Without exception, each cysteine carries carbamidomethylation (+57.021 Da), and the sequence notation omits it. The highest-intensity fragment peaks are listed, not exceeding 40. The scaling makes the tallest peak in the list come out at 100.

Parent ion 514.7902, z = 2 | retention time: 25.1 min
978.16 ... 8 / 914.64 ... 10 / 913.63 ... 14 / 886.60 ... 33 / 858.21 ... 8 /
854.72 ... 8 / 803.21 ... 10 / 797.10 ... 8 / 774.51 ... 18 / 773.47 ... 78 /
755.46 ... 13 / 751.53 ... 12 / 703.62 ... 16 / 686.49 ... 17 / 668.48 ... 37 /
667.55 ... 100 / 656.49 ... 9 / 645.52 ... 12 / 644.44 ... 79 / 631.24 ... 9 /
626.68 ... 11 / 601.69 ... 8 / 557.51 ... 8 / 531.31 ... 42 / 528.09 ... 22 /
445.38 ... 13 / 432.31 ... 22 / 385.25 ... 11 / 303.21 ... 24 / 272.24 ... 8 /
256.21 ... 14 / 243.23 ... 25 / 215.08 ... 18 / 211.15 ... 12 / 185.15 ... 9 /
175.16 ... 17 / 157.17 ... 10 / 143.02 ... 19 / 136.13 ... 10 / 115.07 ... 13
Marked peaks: {"644.44": "y5", "773.47": "y6", "531.31": "y4", "886.60": "y7", "303.21": "y2", "432.31": "y3", "143.02": "b2", "774.51": "y6 isotope", "175.16": "y1", "256.21": "b3", "755.46": "y6-H2O", "115.07": "a2", "645.52": "y5 isotope", "385.25": "b4", "157.17": "y1-H2O"}
Proposed sequence: AALELVEQR (confidence 0.99)
Formula: C44H77N13O15
Calculated monoisotopic mass: 1027.5662 Da
Cleavages seen: 7 of 8
Protein: Small ribosomal subunit protein uS4 (rpsD, P57567)
Location: 157-165
Residues the ladder does not order: none

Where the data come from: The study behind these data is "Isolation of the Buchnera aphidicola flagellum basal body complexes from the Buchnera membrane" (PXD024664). Sample species: Buchnera aphidicola str. APS (Acyrthosiphon pisum). Sample conditions: strain: APS (symbiont of Acyrthosiphon pisum); material: Buchnera cells isolated from pea aphids; host: Acyrthosiphon pisum line LSR1, 4th instar. Enzymatic digestion was performed using trypsin. The mass spectrometer used for acquisition was Orbitrap Fusion. Expect fragment mass errors of up to 0.5 m/z.